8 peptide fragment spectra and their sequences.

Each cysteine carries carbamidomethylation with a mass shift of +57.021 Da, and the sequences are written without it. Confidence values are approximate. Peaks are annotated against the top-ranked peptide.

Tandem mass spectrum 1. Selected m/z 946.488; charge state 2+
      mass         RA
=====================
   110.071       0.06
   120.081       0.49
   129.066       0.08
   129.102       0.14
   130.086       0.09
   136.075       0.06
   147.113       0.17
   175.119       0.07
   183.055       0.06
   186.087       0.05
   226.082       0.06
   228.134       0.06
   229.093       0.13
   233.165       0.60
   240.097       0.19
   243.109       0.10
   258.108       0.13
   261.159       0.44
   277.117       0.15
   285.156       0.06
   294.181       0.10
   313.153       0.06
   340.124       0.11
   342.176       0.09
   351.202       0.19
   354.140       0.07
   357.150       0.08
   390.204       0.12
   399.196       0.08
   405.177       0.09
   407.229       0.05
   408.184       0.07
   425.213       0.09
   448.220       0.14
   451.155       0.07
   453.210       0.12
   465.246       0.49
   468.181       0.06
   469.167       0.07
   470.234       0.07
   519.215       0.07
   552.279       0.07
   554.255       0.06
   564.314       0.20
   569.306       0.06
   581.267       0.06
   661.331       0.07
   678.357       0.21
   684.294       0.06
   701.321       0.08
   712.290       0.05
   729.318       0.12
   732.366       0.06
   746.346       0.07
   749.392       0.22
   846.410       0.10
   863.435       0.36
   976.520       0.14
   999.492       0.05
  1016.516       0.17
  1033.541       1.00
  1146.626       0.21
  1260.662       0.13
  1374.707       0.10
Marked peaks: [(147.113, "y1 +K"), (294.181, "y2 +F"), (351.202, "y3 +G"), (465.246, "y4 +N"), (564.314, "y5 +V"), (678.357, "y6 +N"), (749.392, "y7 +A"), (863.435, "y8 +N"), (976.520, "y9 +L"), (1033.541, "y10 +G"), (1146.626, "y11 +I"), (1260.662, "y12 +N"), (1374.707, "y13 +N"), (261.159, "b2 +LF"), (390.204, "b3 +E"), (746.346, "b6 +QNN"), (129.102, "y1-18"), (130.086, "y1-17"), (448.220, "y4-17"), (661.331, "y6-17"), (732.366, "y7-17"), (846.410, "y8-17"), (1016.516, "y10-17"), (729.318, "b6-17"), (233.165, "a2"), (186.087, "int NA"), (228.134, "int NI"), (229.093, "int NN"), (240.097, "int EQ-18"), (243.109, "int QN"), (258.108, "int EQ"), (277.117, "int FE"), (285.156, "int NIG"), (342.176, "int NNI"), (357.150, "int QNN"), (399.196, "int NNIG"), (405.177, "int FEQ"), (470.234, "int QNNI"), (120.081, "imm. F")]
Putative IDs:
* LFEQNNIGLNANVNGFK, near certain
Formula: C84H130N24O26
Bond coverage: 15 of 16
Residues whose order the peaks leave open: L1-F2

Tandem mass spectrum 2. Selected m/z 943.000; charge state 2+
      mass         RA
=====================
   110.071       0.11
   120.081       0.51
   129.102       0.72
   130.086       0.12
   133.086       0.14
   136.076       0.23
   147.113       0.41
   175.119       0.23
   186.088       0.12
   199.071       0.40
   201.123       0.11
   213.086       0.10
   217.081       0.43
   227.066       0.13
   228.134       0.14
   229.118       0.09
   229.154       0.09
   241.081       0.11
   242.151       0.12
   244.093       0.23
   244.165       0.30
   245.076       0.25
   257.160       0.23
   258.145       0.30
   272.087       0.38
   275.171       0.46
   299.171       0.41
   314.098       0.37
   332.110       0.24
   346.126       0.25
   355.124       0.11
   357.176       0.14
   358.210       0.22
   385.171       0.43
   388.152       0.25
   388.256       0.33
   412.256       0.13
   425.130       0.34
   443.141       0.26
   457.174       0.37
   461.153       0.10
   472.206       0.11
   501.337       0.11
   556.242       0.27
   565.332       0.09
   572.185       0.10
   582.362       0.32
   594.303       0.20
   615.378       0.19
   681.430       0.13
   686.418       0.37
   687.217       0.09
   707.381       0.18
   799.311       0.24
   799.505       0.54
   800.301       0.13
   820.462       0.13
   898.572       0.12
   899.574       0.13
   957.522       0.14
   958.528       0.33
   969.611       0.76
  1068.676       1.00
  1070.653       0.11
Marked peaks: [(147.113, "y1 +K"), (275.171, "y2 +Q"), (388.256, "y3 +I"), (501.337, "y4 +L"), (615.378, "y5 +N"), (686.418, "y6 +A"), (799.505, "y7 +L"), (898.572, "y8 +V"), (969.611, "y9 +A"), (1068.676, "y10 +V"), (245.076, "b2 +ED"), (332.110, "b3 +S"), (461.153, "b4 +E"), (129.102, "y1-18"), (130.086, "y1-17"), (257.160, "y2-18"), (258.145, "y2-17"), (227.066, "b2-18"), (314.098, "b3-18"), (443.141, "b4-18"), (572.185, "b5-18"), (687.217, "b6-17"), (799.311, "b7-18"), (800.301, "b7-17"), (217.081, "a2"), (186.088, "int AN"), (228.134, "int NI"), (242.151, "int IQ"), (244.093, "int EN"), (299.171, "int LAN"), (346.126, "int SEE"), (357.176, "int ENI"), (412.256, "int LANL"), (899.574, "y8 iso1")]
Putative IDs:
* EDSEENIVAVLANLIQK, near certain
Formula: C81H137N21O30
Bond coverage: 13 of 16
Residues whose order the peaks leave open: E1-D2, E5-I7

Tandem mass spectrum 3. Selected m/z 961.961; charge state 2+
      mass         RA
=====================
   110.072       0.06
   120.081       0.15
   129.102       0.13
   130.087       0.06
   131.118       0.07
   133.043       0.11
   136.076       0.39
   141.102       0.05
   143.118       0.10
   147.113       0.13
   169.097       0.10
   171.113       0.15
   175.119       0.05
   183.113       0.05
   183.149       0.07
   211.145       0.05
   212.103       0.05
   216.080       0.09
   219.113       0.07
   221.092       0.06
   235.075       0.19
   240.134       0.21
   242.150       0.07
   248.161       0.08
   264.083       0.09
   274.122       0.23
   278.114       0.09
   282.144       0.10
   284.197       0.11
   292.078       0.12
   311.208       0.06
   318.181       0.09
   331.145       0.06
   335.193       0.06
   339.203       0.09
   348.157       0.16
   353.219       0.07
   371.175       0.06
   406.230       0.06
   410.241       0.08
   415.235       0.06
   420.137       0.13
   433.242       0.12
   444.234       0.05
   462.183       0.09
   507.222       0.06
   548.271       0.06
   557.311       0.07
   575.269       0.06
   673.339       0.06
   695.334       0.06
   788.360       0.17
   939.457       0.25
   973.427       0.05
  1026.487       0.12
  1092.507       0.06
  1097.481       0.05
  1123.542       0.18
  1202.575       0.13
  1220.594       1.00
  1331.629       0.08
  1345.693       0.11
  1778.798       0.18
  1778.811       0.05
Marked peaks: [(147.113, "y1 +K"), (248.161, "y2 +T"), (433.242, "y4 +AN"), (548.271, "y5 +D"), (695.334, "y6 +F"), (939.457, "y8 +PF"), (1026.487, "y9 +S"), (1123.542, "y10 +P"), (1220.594, "y11 +P"), (171.113, "b2 +GI"), (284.197, "b3 +I"), (575.269, "b5 +CM"), (129.102, "y1-18"), (130.087, "y1-17"), (415.235, "y4-18"), (1202.575, "y11-18"), (1331.629, "y12-17"), (143.118, "a2"), (264.083, "int CM-28"), (274.122, "int IC"), (282.144, "int PPS"), (292.078, "int CM"), (420.137, "int CMQ"), (507.222, "int PFFD"), (673.339, "int PPSPFF"), (120.081, "imm. F"), (133.043, "imm. C(cam)")]
Putative IDs:
* GIICMQPPSPFFDANTK, near certain
Formula: C86H131N21O25S2
Bond coverage: 12 of 16
Residues whose order the peaks leave open: G1-I2, C4-M5, P10-F11, A14-N15

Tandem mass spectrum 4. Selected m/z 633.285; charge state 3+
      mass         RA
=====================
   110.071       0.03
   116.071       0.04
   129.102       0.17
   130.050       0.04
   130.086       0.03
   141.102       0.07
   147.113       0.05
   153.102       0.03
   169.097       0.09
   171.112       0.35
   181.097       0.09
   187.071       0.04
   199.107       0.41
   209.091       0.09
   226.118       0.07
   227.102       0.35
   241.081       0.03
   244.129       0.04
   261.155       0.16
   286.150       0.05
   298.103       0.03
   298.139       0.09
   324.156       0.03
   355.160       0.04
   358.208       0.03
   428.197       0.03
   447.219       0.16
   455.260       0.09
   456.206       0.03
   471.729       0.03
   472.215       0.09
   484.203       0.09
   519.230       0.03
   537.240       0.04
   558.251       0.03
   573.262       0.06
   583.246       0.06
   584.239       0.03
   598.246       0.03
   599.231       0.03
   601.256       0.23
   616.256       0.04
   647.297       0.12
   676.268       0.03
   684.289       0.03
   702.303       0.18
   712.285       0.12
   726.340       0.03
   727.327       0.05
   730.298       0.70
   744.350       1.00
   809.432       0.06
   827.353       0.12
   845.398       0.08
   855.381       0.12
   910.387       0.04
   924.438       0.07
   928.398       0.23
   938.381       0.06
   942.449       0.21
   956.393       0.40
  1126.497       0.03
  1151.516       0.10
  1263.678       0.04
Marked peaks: [(147.113, "y1 +K"), (261.155, "y2 +N"), (447.219, "y4 +GE"), (647.297, "y6 +AE"), (324.156, "y6^2"), (744.350, "y7 +P"), (845.398, "y8 +T"), (942.449, "y9 +P"), (471.729, "y9^2"), (519.230, "y14^3"), (286.150, "b2 +ER"), (472.215, "b4 +GE"), (601.256, "b5 +E"), (730.298, "b6 +E"), (827.353, "b7 +P"), (956.393, "b8 +E"), (129.102, "y1-18"), (130.086, "y1-17"), (244.129, "y2-17"), (558.251, "y5-18"), (726.340, "y7-18"), (727.327, "y7-17"), (924.438, "y9-18"), (1151.516, "y11-17"), (583.246, "b5-18"), (712.285, "b6-18"), (938.381, "b8-18"), (573.262, "a5"), (702.303, "a6"), (928.398, "a8"), (141.102, "int PA-28"), (169.097, "int PA"), (171.112, "int PT-28"), (181.097, "int PT-18"), (187.071, "int GE"), (199.107, "int PT"), (209.091, "int EP-18"), (227.102, "int EP"), (298.139, "int PAE"), (355.160, "int PAEG"), (484.203, "int PAEGE"), (598.246, "int PAEGEN")]
Putative IDs:
* ERGEEEPEPTPAEGENK, near certain
Formula: C77H120N22O34
Bond coverage: 13 of 16
Residues whose order the peaks leave open: E1-R2, A12-E13, G14-E15

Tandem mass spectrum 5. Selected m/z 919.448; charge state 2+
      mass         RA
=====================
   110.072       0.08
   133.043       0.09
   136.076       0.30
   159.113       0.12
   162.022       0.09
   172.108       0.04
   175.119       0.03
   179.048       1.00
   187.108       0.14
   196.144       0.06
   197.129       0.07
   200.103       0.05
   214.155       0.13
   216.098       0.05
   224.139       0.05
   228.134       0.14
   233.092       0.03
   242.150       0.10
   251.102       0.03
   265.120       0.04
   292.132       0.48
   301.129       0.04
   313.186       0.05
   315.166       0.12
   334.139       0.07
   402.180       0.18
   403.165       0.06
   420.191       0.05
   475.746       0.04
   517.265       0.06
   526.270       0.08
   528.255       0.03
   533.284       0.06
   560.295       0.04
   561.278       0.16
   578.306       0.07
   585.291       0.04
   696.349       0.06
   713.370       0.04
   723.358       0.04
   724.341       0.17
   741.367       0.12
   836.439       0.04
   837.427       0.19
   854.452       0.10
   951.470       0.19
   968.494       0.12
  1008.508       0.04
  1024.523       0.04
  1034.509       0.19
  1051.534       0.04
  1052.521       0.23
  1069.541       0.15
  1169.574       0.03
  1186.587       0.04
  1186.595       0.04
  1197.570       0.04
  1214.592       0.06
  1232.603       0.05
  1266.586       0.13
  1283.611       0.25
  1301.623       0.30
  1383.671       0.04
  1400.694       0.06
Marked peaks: [(179.048, "y1 +C"), (292.132, "y2 +I"), (420.191, "y3 +Q"), (200.103, "b2 +QA"), (313.186, "b3 +L"), (578.306, "b5 +QH"), (741.367, "b6 +Y"), (854.452, "b7 +L"), (968.494, "b8 +N"), (1069.541, "b9 +T"), (1232.603, "b10 +Y"), (402.180, "y3-18"), (403.165, "y3-17"), (560.295, "b5-18"), (561.278, "b5-17"), (723.358, "b6-18"), (724.341, "b6-17"), (836.439, "b7-18"), (837.427, "b7-17"), (951.470, "b8-17"), (475.746, "b8-18^2"), (1051.534, "b9-18"), (1052.521, "b9-17"), (526.270, "b9-18^2"), (1214.592, "b10-18"), (1301.623, "b11-18"), (1400.694, "b12-18"), (172.108, "a2"), (713.370, "a6"), (159.113, "int SV-28"), (187.108, "int SV"), (214.155, "int LQ-28"), (216.098, "int NT"), (228.134, "int LN"), (233.092, "int YS-18"), (242.150, "int LQ"), (251.102, "int YS"), (265.120, "int TY"), (301.129, "int HY"), (315.166, "int SVQ"), (528.255, "int HYLN"), (110.072, "imm. H"), (133.043, "imm. C(cam)"), (136.076, "imm. Y")]
Putative IDs:
* QALQHYLNTYSVQIC, near certain
Formula: C81H124N22O25S
Bond coverage: 11 of 14
Residues whose order the peaks leave open: Q1-A2, Q4-H5, S11-V12

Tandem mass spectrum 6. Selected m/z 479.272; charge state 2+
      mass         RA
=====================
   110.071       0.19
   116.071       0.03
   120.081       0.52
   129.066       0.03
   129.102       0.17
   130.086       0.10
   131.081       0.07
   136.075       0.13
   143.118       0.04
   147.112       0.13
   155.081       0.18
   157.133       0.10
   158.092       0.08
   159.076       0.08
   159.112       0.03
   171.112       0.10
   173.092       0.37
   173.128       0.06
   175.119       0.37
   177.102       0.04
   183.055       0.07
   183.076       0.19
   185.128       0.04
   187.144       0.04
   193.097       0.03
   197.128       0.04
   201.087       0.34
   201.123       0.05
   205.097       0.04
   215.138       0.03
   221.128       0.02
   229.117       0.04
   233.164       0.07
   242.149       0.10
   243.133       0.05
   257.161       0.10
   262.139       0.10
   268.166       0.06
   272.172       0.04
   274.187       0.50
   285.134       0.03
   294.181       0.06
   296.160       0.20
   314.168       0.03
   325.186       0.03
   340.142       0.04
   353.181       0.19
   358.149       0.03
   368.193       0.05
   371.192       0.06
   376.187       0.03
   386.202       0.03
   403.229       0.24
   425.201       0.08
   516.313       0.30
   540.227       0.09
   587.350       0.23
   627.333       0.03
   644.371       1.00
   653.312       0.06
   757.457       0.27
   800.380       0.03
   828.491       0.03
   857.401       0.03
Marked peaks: [(175.119, "y1 +R"), (274.187, "y2 +V"), (403.229, "y3 +E"), (516.313, "y4 +I"), (587.350, "y5 +A"), (294.181, "y5^2"), (644.371, "y6 +G"), (757.457, "y7 +L"), (828.491, "y8 +A"), (201.087, "b2 +EA"), (314.168, "b3 +L"), (371.192, "b4 +G"), (158.092, "y1-17"), (257.161, "y2-17"), (386.202, "y3-17"), (183.076, "b2-18"), (296.160, "b3-18"), (353.181, "b4-18"), (173.092, "a2"), (129.066, "int GA"), (143.118, "int LG-28"), (157.133, "int AL-28"), (171.112, "int LG"), (185.128, "int AL"), (201.123, "int EV-28"), (215.138, "int IE-28"), (229.117, "int EV"), (242.149, "int ALG"), (243.133, "int IE")]
Putative IDs:
* EALGAIEVR, near certain
Formula: C41H72N12O14
Bond coverage: 8 of 8
Residues whose order the peaks leave open: none

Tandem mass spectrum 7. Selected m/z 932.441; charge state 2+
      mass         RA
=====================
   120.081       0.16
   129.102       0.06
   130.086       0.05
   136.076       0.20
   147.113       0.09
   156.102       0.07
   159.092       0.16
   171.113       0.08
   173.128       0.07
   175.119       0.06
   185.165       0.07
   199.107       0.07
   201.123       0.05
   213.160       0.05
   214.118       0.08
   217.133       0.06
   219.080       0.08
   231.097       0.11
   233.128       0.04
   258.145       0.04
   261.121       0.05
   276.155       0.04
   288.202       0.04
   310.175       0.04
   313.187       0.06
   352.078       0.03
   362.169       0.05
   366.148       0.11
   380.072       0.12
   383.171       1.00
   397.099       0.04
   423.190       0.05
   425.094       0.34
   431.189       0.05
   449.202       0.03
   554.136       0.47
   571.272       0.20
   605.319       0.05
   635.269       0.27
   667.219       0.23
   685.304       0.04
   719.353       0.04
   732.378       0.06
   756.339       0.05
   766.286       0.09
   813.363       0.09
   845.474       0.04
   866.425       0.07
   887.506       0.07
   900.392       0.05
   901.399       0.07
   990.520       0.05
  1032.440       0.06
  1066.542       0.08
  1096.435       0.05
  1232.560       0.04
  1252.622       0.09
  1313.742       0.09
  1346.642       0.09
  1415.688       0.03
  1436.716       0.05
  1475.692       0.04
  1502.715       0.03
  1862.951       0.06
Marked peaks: [(147.113, "y1 +K"), (276.155, "y2 +E"), (605.319, "y5 +SEI"), (719.353, "y6 +N"), (866.425, "y7 +F"), (1066.542, "y9 +TV"), (1252.622, "y10 +W"), (1415.688, "y11 +Y"), (1502.715, "y12 +S"), (199.107, "b2 +TP"), (362.169, "b3 +Y"), (449.202, "b4 +S"), (129.102, "y1-18"), (130.086, "y1-17"), (258.145, "y2-18"), (431.189, "b4-18"), (171.113, "a2"), (120.081, "imm. F"), (136.076, "imm. Y"), (159.092, "imm. W")]
Putative IDs:
* TPYSYWTVFNSEIEK, near certain
Formula: C88H122N18O27
Bond coverage: 10 of 14
Residues whose order the peaks leave open: T1-P2, T7-V8, S11-I13

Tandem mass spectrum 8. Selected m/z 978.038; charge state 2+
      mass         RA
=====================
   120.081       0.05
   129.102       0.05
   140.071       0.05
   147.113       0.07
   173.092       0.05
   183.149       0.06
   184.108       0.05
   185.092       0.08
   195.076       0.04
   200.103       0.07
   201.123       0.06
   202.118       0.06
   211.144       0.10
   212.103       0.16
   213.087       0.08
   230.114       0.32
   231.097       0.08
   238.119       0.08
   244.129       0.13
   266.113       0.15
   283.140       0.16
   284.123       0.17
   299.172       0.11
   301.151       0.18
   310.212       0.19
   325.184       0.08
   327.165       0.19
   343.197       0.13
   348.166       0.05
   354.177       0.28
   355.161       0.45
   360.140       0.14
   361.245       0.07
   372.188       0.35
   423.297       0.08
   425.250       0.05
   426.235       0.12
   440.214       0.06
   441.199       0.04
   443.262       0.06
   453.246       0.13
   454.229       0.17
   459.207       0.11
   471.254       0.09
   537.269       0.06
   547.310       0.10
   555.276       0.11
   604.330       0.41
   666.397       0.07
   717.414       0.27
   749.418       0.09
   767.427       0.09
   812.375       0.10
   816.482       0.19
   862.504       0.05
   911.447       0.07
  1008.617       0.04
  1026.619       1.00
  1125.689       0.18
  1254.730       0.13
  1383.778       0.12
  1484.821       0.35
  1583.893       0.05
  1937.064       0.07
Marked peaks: [(147.113, "y1 +K"), (361.245, "y3 +TI"), (547.310, "y5 +GE"), (604.330, "y6 +G"), (717.414, "y7 +I"), (816.482, "y8 +V"), (1026.619, "y10 +PI"), (1125.689, "y11 +V"), (1254.730, "y12 +E"), (1383.778, "y13 +E"), (1484.821, "y14 +T"), (1583.893, "y15 +V"), (230.114, "b2 +QT"), (301.151, "b3 +A"), (372.188, "b4 +A"), (471.254, "b5 +V"), (129.102, "y1-18"), (1008.617, "y10-18"), (212.103, "b2-18"), (213.087, "b2-17"), (283.140, "b3-18"), (284.123, "b3-17"), (354.177, "b4-18"), (355.161, "b4-17"), (453.246, "b5-18"), (454.229, "b5-17"), (555.276, "b6-17"), (812.375, "b8-18"), (911.447, "b9-18"), (202.118, "a2"), (443.262, "a5"), (173.092, "int TA"), (183.149, "int PI-28"), (201.123, "int VT"), (211.144, "int PI"), (231.097, "int TE"), (244.129, "int TAA"), (310.212, "int VPI"), (343.197, "int TAAV"), (360.140, "int TEE"), (423.297, "int PIVI"), (459.207, "int VTEE")]
Putative IDs:
* QTAAVTEEVPIVIGGETIK, near certain
Formula: C86H147N21O30
Bond coverage: 14 of 18
Residues whose order the peaks leave open: Q1-T2, P10-I11, G15-E16, T17-I18

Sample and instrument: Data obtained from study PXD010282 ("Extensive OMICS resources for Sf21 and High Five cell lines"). The study covers Spodoptera frugiperda and Trichoplusia ni. Proteins were cut into peptides with trypsin. Fragment peaks have been charge-reduced to 1+ wherever their charge could be determined.